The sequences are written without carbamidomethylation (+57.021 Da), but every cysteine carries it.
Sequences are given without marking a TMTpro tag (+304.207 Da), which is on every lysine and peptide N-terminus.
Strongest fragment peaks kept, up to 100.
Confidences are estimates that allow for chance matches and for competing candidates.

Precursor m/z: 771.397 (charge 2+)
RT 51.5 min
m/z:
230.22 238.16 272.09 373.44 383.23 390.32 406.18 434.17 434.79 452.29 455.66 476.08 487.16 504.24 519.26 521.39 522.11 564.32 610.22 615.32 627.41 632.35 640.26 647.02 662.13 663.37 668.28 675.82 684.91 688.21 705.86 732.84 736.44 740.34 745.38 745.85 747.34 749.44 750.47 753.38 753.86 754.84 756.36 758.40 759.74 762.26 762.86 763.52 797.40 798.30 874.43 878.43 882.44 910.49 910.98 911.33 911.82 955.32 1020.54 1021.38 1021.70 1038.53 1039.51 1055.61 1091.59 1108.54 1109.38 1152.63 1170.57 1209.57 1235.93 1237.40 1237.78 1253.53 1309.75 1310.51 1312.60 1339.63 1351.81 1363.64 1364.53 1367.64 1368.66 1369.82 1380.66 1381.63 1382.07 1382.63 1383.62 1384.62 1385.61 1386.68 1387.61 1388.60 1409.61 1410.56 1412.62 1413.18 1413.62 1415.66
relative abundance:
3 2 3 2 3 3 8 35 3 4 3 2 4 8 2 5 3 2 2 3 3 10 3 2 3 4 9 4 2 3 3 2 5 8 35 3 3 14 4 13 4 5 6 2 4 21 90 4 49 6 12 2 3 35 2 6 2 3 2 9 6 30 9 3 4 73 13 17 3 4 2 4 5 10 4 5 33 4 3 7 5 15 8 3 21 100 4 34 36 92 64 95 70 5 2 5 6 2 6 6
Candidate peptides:
1. ESFEIQNTNR	confident
PTMs: only the fixed ones
Chemical formula: C59[13C]7H105N17[15N]2O23
Bond coverage: 9 of 9
Protein: D-alanyl-D-alanine carboxypeptidase (KY5_4949c, A0A291QEN1)
Residues: 238-247
Organism: Streptomyces formicae
Fragment ions: y3 390.32; y4 504.24; y5 632.35; y6 745.38; y7 874.43; y8 1021.38; y9 1108.54; b1 434.17; b2 521.39; b3 668.28; b4 797.40; b5 910.49; b6 1038.53; b7 1152.63; b8 1253.53; b9 1367.64; y2-NH3 272.09; y5-NH3 615.32; y9-NH3 1091.59; b6-H2O 1020.54; a1 406.18; a3 640.26; a5 882.44; a9 1339.63; prec-H2O^2 762.86; b4 13C 798.30; b6 13C 1039.51; y9 13C 1109.38; b9 13C 1368.66

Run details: This sample is of Streptomyces formicae origin. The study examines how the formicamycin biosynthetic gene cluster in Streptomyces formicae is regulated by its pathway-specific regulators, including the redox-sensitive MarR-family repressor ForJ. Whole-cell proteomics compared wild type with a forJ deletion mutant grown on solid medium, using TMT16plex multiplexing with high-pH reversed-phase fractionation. Experimental condition: material: whole-cell biomass; medium: SFM agar; time: 5 days growth. The peptides result from digestion with trypsin. Fragmentation: CID; instrument: Orbitrap Eclipse. Fragment tolerance: 0.5 m/z.